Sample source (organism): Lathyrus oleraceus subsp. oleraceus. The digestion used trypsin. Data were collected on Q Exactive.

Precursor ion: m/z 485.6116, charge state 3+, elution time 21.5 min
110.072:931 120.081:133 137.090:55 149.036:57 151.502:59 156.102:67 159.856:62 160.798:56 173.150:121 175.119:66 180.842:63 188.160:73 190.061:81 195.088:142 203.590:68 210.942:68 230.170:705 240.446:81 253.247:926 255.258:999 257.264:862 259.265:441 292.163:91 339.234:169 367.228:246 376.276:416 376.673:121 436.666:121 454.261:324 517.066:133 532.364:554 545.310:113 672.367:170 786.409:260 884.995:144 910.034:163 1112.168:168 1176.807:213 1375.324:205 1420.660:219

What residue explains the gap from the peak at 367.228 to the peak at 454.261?
Measured gap 87.033 versus residue mass 87.032: a match to serine (S).

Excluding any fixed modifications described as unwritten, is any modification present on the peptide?
Yes, the peptide carries a TMT 6/10/11-plex tag on the N-terminus and a TMT 6/10/11-plex tag on K9.

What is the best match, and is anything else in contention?
[TMT6plex]-HSFANHGVK[TMT6plex]
Match confidence: very strong, 98%
Other contenders: none found

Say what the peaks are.
376.276 [y1]; 532.364 [y3]; 367.228 [b1]; 454.261 [b2]; 672.367 [b4]; 786.409 [b5]; 292.163 [b3-H2O(2+)]; 339.234 [a1]; 110.072 [immonium H]; 120.081 [immonium F]; 230.170 [intact tag]

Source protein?
Dihydrolipoyl dehydrogenase, mitochondrial (LPD, P31023, Pisum sativum), residues 99 to 107.

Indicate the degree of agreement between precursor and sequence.
Calculation gives m/z 485.6138, hence an error of -4.5 ppm.

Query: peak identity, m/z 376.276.
m/z 376.276, ion y1, the last residue (K), charge 1+.

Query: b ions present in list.
b1, b2, b4 and b5.